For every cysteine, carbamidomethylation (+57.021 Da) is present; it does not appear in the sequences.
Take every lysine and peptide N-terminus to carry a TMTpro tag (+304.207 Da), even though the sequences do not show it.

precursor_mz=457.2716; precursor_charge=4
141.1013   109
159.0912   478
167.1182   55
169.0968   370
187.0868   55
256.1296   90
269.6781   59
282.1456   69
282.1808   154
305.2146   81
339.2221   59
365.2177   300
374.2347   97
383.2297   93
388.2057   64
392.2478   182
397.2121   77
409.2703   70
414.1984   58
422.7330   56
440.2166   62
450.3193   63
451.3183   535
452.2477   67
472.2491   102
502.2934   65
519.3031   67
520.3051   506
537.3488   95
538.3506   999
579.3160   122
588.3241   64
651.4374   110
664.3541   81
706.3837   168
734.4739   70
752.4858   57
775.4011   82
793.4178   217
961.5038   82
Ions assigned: 451.3183 -> y1 +K, 538.3506 -> y2 +S, 269.6781 -> y2^2, 651.4374 -> y3 +I, 752.4858 -> y4 +T, 392.2478 -> b1 +S, 520.3051 -> b2 +Q, 706.3837 -> b3 +W, 793.4178 -> b4 +S, 961.5038 -> b6 +PA, 734.4739 -> y4-H2O, 502.2934 -> b2-H2O, 775.4011 -> b4-H2O, 141.1013 -> internal PA-CO, 169.0968 -> internal PA, 256.1296 -> internal SPA, 282.1808 -> internal PAL, 383.2297 -> internal PALT, 159.0912 -> immonium W, 305.2146 -> tag ion
Possible sequences:
* SQWSPALTISK | 99%
Mods: only the fixed ones | Chemical formula: C71[13C]14H138N16[15N]4O23 | Monoisotopic mass: 1825.0595 Da | Precursor error: -1.2 ppm | Backbone bonds with an ion: 9 of 10 | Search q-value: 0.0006 | Precursor neutral mass: 1825.057 Da

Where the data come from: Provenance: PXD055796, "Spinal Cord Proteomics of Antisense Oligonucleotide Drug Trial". Derived from Homo sapiens. Sample details: run type: fraction series; material: spinal cord tissue; extract: high-pH reversed-phase peptide fraction; fraction: 24. The peptides result from digestion with trypsin. Instrument: Orbitrap Astral (fragmentation by HCD).